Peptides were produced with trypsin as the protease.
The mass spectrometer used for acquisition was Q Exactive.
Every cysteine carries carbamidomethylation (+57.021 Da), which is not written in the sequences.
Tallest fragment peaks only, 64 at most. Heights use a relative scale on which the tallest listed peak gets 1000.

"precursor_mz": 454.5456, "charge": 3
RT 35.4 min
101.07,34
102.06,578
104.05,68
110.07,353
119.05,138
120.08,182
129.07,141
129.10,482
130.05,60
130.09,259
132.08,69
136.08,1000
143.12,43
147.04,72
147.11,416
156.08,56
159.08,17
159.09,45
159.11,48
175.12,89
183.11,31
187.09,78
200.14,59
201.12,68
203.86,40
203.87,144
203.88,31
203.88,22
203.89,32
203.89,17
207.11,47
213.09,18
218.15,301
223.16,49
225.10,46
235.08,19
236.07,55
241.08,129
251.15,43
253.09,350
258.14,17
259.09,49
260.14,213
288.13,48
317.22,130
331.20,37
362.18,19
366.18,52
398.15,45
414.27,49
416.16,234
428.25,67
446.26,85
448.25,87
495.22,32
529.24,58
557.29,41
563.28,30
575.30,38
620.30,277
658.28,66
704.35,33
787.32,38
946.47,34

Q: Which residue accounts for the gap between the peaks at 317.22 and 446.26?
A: The residue mass of glutamate (E) is 129.04, which matches the gap of 129.04.

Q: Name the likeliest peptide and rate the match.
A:
1. YDHIEEEEVAK	99%

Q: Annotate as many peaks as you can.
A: imm. E (102.06) | imm. H (110.07) | y1-H2O (129.10) | y1-NH3 (130.09) | imm. Y (136.08) | y1 (147.11) | y3++ (159.11) | y2-H2O (200.14) | y2-NH3 (201.12) | y2 (218.15) | int. HI-CO (223.16) | int. DH-CO (225.10) | int. EE-H2O (241.08) | int. HI (251.15) | int. DH (253.09) | int. EE (259.09) | y3 (317.22) | int. DHI (366.18) | b3-H2O (398.15) | b3 (416.16) | y4-H2O (428.25) | y4 (446.26) | int. DHIE (495.22) | b4 (529.24) | y5-H2O (557.29) | y5 (575.30) | b5 (658.28) | y6 (704.35) | b6 (787.32) | y8 (946.47)

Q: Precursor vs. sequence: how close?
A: The error is +0.2 ppm, given a calculated m/z of 454.5455.

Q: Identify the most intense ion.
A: m/z 136.08 is assigned as imm. Y, that is, the immonium ion of tyrosine.

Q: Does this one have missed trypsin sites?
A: No missed cleavages.